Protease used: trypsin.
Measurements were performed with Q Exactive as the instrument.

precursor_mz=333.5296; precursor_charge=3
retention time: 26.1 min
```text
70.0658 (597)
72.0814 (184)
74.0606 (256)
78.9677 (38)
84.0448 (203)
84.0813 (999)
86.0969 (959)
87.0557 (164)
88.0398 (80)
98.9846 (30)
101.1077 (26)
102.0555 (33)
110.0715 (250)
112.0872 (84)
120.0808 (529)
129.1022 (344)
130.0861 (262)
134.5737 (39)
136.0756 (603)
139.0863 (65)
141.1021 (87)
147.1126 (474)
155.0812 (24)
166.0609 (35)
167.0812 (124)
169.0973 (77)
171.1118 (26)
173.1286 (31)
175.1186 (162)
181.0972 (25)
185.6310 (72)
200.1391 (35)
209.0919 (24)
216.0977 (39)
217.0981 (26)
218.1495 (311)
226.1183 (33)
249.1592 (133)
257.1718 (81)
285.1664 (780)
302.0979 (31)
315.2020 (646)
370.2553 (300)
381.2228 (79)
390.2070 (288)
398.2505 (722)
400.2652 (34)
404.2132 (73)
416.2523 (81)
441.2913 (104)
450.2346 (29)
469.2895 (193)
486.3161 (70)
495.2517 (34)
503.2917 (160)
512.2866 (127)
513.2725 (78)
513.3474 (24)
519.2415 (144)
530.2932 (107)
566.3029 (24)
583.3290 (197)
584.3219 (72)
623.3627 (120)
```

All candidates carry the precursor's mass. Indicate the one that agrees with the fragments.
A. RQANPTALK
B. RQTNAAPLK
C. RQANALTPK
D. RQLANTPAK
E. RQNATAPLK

Answer: D, RQLANTPAK.

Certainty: 99%
Ion assignments:
imm K-NH3: 84.0813
imm L/I: 86.0969
b2: 285.1664
b3: 398.2505
y3: 315.2020
imm P: 70.0658
y1: 147.1126
y1-H2O: 129.1022
y2: 218.1495
a3: 370.2553
y1-NH3: 130.0861
y1++: 74.0606
imm Q-NH3: 84.0448
b5: 583.3290
b4: 469.2895
imm N: 87.0557
y5-H2O: 512.2866
y5: 530.2932
a4: 441.2913
PA-CO internal: 141.1021
imm R-NH3: 112.0872
y4: 416.2523
a2: 257.1718
b3-NH3: 381.2228
PA internal: 169.0973
b2-NH3++: 134.5737
NT internal: 216.0977
y2-H2O: 200.1391
imm K: 101.1077
b5-NH3: 566.3029